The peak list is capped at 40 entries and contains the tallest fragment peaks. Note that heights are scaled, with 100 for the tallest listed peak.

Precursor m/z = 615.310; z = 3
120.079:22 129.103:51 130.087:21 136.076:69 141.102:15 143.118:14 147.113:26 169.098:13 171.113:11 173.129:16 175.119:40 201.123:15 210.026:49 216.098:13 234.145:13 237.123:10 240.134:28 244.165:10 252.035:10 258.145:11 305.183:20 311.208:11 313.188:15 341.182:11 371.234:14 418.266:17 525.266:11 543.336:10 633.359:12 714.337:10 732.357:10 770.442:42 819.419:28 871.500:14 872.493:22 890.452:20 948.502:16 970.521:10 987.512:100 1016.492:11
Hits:
1. NTLSGGGGNVPAADNTLGTK (90%)
Modified residues: none
Elemental formula: C75H126N24O30
Matched intensity: 42%
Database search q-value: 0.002
Protein match: IPTL-CTERM protein sorting domain-containing protein (MELA_00855, A0A564ZIL9)
Location: 152-171
Peptide ends: one end was not made by the enzyme
Ion assignments: y1-H2O 129.103, y1-NH3 130.087, y1 147.113, y4-NH3++ 201.123, b2 216.098, int. PAA 240.134, int. LSG 258.145, y3 305.183, y4 418.266, y6 633.359, y8 819.419, y9 890.452, y10 987.512

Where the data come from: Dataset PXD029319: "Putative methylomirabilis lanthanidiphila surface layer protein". Sample: Candidatus Methylomirabilis lanthanidiphila. Recorded for this sample: material: enriched S-layer patches from bioreactor enrichment culture; medium: nitrite mineral medium with methane; extract: S-layer enrichment (SDS boiling, ultracentrifugation). Proteins were subjected to digestion with trypsin. The instrument in this experiment was Q Exactive.